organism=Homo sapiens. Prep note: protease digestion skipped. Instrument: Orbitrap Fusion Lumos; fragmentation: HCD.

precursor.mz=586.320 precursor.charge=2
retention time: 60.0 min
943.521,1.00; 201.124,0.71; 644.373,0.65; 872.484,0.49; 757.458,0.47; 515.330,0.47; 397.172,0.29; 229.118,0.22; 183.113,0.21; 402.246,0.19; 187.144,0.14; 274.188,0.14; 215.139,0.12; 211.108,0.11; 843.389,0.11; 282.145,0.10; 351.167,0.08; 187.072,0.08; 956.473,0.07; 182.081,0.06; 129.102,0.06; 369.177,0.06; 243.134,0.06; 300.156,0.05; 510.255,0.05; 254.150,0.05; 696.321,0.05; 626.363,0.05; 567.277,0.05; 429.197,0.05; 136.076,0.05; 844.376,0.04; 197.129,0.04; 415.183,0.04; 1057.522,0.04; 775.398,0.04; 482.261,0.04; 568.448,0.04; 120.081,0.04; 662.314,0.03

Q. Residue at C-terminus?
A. Valine, V.

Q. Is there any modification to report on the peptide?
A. Nope.

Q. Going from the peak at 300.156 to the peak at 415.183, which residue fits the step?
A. Gap 115.027: aspartate (D), residue mass 115.027.

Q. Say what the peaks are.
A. 187.07: int AD; 201.12: a(2); 211.11: b(2)-H2O; 229.12: b(2); 243.13: int LE; 274.19: y(2); 282.15: b(3)-H2O; 300.16: b(3); 397.17: b(4)-H2O; 402.25: y(3); 415.18: b(4); 429.20: int ADLE; 510.26: b(5)-H2O; 515.33: y(4); 626.36: y(5)-H2O; 644.37: y(5); 757.46: y(6); 872.48: y(7); 943.52: y(8)

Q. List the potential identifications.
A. EVADLELQRV
Reliability: firm
Apparently also in the isolation window: ITIFEKQEY [z=2] - 182.08: y(1); 215.14: b(2); 567.28: y(4); 696.32: y(5); 843.39: y(6); 956.47: y(7); 1057.52: y(8)